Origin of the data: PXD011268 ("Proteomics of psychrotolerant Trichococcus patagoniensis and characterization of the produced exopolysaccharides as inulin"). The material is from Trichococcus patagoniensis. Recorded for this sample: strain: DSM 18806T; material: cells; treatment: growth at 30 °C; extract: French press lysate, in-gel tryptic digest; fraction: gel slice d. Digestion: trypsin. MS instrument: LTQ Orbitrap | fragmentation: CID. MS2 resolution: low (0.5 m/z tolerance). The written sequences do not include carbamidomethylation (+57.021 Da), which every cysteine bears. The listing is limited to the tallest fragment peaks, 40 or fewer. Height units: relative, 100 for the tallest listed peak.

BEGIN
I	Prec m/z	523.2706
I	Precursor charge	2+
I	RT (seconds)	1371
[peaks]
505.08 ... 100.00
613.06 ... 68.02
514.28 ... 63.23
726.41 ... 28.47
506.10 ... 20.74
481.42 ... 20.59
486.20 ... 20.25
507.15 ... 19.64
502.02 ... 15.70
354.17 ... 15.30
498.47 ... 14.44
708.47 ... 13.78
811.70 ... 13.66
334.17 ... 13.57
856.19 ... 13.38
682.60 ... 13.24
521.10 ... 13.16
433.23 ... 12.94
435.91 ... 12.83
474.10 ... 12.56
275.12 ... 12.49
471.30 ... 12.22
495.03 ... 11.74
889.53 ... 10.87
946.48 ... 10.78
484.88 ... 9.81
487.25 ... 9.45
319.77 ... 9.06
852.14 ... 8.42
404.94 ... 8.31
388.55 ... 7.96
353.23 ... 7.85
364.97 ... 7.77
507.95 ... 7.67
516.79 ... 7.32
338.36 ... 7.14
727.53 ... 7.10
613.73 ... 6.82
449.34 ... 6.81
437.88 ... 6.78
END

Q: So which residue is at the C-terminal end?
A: Arginine (R).

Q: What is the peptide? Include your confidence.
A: VGYLSTSYR (0.99)

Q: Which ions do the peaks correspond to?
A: y2 338.36, y5 613.06, y6 726.41, y7 889.53, y8 946.48, y8^2 474.10, b4 433.23, b7 708.47, precursor-H2O^2 514.28, y6+i 727.53

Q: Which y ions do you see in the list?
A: y2, y5, y6, y7 and y8.

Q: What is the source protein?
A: Uncharacterized protein (C8U37_108137, A0A2T5IL83), residues 22 to 30.